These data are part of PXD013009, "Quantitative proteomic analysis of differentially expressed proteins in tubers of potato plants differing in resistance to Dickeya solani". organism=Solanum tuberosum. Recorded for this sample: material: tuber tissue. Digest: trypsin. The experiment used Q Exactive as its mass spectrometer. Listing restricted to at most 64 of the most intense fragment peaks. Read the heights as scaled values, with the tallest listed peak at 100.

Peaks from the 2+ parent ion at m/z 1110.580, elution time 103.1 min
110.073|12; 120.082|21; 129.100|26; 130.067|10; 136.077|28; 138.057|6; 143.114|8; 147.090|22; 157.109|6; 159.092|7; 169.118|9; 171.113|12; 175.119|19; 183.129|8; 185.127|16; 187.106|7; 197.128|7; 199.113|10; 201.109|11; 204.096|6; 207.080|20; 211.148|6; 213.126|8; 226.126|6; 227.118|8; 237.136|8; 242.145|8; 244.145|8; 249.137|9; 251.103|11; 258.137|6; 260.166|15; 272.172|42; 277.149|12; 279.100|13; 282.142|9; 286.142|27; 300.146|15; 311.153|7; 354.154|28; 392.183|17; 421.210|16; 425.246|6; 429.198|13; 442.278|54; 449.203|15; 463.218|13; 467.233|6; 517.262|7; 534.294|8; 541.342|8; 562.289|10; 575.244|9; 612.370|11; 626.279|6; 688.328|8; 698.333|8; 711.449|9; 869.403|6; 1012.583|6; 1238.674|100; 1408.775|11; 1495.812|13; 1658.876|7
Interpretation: AVDYLYSGIPETAEVAVPVAR
Probability correct: 99%
Other contenders: none
Chemical formula: C101H158N24O32
Calculated mass: 2219.1474 Da
Intensity explained: 43%
Bond coverage: 13 of 20
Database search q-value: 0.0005
Residues the ladder does not order: A1-V2, P10-E11, T12-E14, V15-A16, P18-A20
Annotated peaks: immonium Y at 136.077, y1-H2O at 157.109, b2 at 171.113, y1 at 175.119, b3 at 286.142, internal DYL at 392.183, a4 at 421.210, y4-NH3 at 425.246, y4 at 442.278, b4 at 449.203, a5 at 534.294, y5 at 541.342, b5 at 562.289, y7 at 711.449, b8 at 869.403, y10 at 1012.583, y12 at 1238.674, y14 at 1408.775, y15 at 1495.812, y16 at 1658.876